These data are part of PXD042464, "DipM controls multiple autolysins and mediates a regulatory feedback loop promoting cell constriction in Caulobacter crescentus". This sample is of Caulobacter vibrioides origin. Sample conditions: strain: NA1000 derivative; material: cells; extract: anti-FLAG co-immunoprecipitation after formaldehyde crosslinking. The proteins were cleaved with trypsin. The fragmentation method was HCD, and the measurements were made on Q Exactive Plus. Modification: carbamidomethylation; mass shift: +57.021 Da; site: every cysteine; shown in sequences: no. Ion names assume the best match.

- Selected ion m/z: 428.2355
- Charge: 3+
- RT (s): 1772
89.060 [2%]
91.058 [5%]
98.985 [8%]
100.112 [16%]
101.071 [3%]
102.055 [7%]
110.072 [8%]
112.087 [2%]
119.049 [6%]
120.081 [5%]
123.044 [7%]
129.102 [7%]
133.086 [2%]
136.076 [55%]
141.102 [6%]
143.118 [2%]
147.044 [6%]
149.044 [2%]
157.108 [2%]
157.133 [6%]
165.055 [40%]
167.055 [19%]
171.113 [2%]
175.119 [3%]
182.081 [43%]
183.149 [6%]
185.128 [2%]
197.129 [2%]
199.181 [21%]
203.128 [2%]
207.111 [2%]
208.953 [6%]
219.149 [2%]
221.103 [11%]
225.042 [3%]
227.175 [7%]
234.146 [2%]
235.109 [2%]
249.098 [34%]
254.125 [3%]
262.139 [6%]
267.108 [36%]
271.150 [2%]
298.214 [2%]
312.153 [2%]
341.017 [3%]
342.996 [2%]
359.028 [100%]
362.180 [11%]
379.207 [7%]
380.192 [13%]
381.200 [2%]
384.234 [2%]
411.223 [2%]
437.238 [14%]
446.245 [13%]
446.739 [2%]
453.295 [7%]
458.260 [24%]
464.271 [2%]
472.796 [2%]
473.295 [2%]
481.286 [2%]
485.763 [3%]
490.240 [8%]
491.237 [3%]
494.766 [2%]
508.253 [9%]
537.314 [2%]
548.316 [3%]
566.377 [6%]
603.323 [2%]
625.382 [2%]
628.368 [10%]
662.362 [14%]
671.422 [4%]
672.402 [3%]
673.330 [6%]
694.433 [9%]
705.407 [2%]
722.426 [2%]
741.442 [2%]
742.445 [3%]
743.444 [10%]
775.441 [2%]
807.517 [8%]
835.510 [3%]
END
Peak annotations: immonium Q = 101.071 | a1 = 102.055 | immonium H = 110.072 | immonium R-NH3 = 112.087 | immonium Y = 136.076 | y1 = 182.081 | b2-H2O = 249.098 | b2 = 267.108 | b3-H2O = 362.180 | internal HLQ = 379.207 | b3 = 380.192 | internal LNR = 384.234 | b7-H2O²⁺ = 437.238 | b7²⁺ = 446.245 | internal LNRP = 481.286 | b8-H2O²⁺ = 485.763 | b4-H2O = 490.240 | b8²⁺ = 494.766 | b4 = 508.253 | y4 = 548.316 | b5-H2O = 603.323 | y5 = 662.362 | y6 = 775.441
Peptide candidates:
1. EHLQLNRPIY (prob. 0.99)
Modified residues: none
Formula: C58H91N17O16
Calculated mass: 1281.6830 Da
Precursor error: +1.3 ppm
Bond coverage: 8 of 9
Protein: Methionine adenosyltransferase (metK, A0A0H3C5U2)
Species: Caulobacter vibrioides
Neutral mass: 1281.685 Da